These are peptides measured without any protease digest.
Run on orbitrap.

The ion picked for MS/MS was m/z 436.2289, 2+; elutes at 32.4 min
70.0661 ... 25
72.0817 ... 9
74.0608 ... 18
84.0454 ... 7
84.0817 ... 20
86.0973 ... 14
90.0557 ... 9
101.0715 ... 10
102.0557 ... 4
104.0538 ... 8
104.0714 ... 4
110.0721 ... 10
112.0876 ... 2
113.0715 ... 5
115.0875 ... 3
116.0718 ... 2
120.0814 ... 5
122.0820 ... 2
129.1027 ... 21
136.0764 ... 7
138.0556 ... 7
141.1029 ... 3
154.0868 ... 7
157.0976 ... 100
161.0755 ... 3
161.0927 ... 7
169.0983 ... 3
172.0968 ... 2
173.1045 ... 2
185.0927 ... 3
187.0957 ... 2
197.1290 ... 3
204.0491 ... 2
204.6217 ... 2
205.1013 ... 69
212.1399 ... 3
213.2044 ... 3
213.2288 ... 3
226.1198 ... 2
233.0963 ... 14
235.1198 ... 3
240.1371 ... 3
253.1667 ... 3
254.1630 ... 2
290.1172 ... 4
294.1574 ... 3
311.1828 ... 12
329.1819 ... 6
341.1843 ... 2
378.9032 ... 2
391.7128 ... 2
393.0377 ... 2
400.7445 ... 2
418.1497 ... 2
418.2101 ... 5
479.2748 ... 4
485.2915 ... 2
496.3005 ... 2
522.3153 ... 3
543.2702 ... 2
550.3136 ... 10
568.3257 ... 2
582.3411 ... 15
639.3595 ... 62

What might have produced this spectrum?
TMGPRPAAA
Assignment confidence: 99%

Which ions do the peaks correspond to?
205.1013,a2
639.3595,y7
70.0661,imm(P)
74.0608,a1
582.3411,y6
233.0963,b2
311.1828,internal GPR
90.0557,y1
104.0538,imm(M)
161.0927,y2
329.1819,y4
290.1172,b3
141.1029,internal PA-28
169.0983,internal PA
240.1371,internal PAA
112.0876,imm(R-17)
254.1630,internal PR
485.2915,y5
543.2702,b5

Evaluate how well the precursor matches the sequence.
The theoretical m/z is 436.2264, which gives an error of +5.8 ppm.

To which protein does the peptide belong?
Polyadenylate-binding protein 1 (PABPC1, P11940), residues 489 to 497.

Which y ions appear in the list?
y1, y2, y4, y5, y6 and y7.